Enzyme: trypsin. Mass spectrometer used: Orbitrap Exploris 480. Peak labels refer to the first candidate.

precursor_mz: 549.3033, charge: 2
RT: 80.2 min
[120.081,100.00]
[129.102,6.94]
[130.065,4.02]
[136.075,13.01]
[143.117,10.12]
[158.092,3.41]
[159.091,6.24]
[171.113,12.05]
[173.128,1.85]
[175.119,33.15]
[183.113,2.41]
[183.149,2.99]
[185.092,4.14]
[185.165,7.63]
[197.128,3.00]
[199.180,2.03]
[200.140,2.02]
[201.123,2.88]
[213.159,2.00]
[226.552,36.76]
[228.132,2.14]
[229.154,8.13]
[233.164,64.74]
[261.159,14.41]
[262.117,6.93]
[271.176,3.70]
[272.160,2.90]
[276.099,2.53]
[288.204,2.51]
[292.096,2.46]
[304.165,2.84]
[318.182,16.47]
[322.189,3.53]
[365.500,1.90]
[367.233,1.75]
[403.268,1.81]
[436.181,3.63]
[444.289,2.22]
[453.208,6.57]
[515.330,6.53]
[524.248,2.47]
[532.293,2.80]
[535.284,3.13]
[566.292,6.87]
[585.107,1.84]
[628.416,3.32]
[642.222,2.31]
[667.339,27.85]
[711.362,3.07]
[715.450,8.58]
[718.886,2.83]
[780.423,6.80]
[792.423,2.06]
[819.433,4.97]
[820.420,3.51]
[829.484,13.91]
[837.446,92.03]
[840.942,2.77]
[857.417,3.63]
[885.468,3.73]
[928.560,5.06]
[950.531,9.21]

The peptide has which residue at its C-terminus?
Arginine, written R.

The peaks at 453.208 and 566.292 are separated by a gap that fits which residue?
The distance between the peaks is 113.084, which fits the residue mass of leucine or isoleucine (L/I), 113.084.

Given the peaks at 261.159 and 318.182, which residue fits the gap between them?
Gap of 57.023 observed, consistent with residue mass 57.021 for glycine (G).

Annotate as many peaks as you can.
120.081 (F immonium), 837.446 (y(7)), 233.164 (a(2)), 175.119 (y(1)), 667.339 (y(5)), 318.182 (b(3)), 261.159 (b(2)), 136.075 (Y immonium), 950.531 (y(8)), 566.292 (y(4)), 780.423 (y(6)), 453.208 (y(3)), 819.433 (y(7)-H2O), 436.181 (y(3)-NH3), 820.420 (y(7)-NH3), 158.092 (y(1)-NH3), 272.160 (int(GLT))

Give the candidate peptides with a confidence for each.
FLGLTIYDR, high
Likely co-fragmented peptide: GLVNSLAGVLR, charge 2, m/z 549.83; its peaks: 171.113 (b(2)), 288.204 (y(2)), 444.289 (y(4)), 515.330 (y(5)), 628.416 (y(6)), 829.484 (y(8)), 928.560 (y(9))